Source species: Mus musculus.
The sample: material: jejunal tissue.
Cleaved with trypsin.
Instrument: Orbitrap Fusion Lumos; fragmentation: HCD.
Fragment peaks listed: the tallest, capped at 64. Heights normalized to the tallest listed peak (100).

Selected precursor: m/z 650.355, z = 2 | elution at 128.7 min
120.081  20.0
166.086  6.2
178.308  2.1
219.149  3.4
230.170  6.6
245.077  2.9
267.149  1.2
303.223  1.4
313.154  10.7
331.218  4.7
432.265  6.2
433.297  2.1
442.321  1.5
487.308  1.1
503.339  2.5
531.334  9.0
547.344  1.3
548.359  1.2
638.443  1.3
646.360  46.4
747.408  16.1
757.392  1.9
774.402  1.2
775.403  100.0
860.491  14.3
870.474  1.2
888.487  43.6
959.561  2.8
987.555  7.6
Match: [+229.1629]-TTVDELVFF [high, 99%]
Modifications: a TMT 6/10/11-plex tag on the N-terminus; Theoretical neutral mass: 1298.6961 Da; Intensity explained: 95%; Bonds covered: 8 of 8; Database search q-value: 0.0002; Order not fixed by the main ion series: none
Annotation:
120.081 → imm(F)
166.086 → y1
230.170 → tag ion
245.077 → DE internal
303.223 → a1
313.154 → y2
331.218 → b1
432.265 → b2
503.339 → a3
531.334 → b3
646.360 → b4
747.408 → a5
757.392 → b5-H2O
775.403 → b5
860.491 → a6
870.474 → b6-H2O
888.487 → b6
959.561 → a7
987.555 → b7